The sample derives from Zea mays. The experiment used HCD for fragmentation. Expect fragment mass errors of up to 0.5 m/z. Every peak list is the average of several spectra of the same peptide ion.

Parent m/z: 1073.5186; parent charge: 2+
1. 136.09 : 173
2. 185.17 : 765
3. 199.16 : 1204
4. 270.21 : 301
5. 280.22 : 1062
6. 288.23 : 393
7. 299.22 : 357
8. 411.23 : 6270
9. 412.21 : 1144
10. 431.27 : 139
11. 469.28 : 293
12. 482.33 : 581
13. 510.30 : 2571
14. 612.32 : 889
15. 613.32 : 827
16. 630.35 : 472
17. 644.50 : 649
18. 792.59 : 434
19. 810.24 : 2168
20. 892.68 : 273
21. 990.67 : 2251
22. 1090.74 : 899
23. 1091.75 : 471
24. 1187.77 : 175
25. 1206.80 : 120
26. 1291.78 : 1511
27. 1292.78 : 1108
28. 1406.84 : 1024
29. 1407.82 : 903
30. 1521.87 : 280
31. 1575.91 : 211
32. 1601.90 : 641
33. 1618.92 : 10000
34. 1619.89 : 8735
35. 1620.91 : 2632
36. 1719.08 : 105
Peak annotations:
1618.92  y(15)
1619.89  y(15) iso1
411.23  b(4)-H2O
510.30  b(5)-H2O
810.24  y(15)²⁺
1291.78  y(12)
412.21  b(4)-H2O iso1
1292.78  y(12) iso1
1406.84  y(13)
1407.82  y(13) iso1
1090.74  y(10)
644.50  y(6)
1601.90  y(15)-NH3
1091.75  y(10) iso1
288.23  y(2)
270.21  y(2)-H2O
469.28  y(4)-NH3
1521.87  y(14)
892.68  y(8)
1187.77  y(11)-NH3
Best candidate: DDPTVPDDSNTPTFASVVLR
Certainty: 90%
Runners-up: nothing close
Mods: none | Chemical formula: C92H144N24O35 | Monoisotopic mass: 2145.0226 Da | Intensity explained: 77% | Bond coverage: 8 of 19